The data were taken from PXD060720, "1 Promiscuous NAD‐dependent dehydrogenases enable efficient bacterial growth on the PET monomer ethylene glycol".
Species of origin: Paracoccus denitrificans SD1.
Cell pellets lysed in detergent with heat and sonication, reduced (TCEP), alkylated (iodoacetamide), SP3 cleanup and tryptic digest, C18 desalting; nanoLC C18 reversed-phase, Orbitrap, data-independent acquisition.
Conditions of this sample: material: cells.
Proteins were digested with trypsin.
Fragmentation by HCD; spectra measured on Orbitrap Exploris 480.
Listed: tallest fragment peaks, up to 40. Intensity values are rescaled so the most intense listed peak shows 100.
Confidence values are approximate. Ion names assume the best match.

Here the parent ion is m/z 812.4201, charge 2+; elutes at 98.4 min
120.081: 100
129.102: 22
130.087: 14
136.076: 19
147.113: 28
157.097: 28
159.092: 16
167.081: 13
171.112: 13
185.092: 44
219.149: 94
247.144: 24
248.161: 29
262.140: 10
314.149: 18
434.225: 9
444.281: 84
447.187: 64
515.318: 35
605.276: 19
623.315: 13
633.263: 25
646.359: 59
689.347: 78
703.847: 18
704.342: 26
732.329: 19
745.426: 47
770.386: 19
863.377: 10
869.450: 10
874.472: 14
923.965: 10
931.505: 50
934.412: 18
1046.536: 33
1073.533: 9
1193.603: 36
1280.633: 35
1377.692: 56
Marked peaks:
147.113,y1 +K
248.161,y2 +T
444.281,y4 +PV
515.318,y5 +A
646.359,y6 +M
745.426,y7 +V
931.505,y8 +W
1046.536,y9 +D
1193.603,y10 +F
1280.633,y11 +S
1377.692,y12 +P
689.347,y12++
247.144,b2 +FV
129.102,y1-H2O
130.087,y1-NH3
219.149,a2
157.097,int. PS-CO
167.081,int. PS-H2O
185.092,int. PS
447.187,int. PSFD
633.263,int. PSFDW
120.081,imm F
159.092,imm W
Putative peptide: FVPSFDWVMAPVTK
Posterior probability: 90%
Modifications: none
Molecular formula: C79H114N16O19S
Monoisotopic mass: 1622.8167 Da
Bond coverage: 11 of 13
Source protein: Cell shape-determining protein MreC (Pden_4033, A1B9A5)
Protein positions: 49-62
Residues the ladder does not order: F1-V2, P11-V12